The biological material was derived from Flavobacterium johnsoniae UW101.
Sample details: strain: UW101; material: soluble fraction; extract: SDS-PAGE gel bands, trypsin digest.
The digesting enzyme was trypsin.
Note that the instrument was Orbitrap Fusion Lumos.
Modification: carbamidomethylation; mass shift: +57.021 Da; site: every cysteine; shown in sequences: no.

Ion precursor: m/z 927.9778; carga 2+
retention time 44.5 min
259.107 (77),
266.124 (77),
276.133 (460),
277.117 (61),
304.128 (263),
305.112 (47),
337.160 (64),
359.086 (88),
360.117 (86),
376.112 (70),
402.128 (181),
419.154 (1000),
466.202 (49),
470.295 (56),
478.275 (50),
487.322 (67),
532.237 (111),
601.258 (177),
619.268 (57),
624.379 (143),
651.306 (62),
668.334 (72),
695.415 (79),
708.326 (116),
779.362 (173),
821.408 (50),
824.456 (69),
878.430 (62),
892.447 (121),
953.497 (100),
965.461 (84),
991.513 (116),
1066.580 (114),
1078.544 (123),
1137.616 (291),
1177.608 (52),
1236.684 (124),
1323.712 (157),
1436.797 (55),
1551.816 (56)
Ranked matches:
1) [+26.0157]-NYDLSVALEEAHQLVK (confidence 0.90)
Modifications: an acetaldehyde adduct on the N-terminus
Theoretical neutral mass: 1853.9523 Da
Matched intensity: 72%
Bond coverage: 11 of 15
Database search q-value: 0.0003
Protein: Guanylate kinase (gmk, A5FLY8)
Location: 170-185
Taxon: Flavobacterium johnsoniae
Order not shown by the fragments: N1-Y2, Q13-K16
Ion assignments:
266.124  HQ internal
276.133  a2
304.128  b2
337.160  AHQ internal
402.128  b3-NH3
419.154  b3
466.202  EAHQ internal
470.295  y4-NH3
478.275  HQLV internal
487.322  y4
532.237  b4
601.258  b5-H2O
619.268  b5
624.379  y5
695.415  y6
824.456  y7
953.497  y8
1066.580  y9
1137.616  y10
1236.684  y11
1323.712  y12
1436.797  y13
1551.816  y14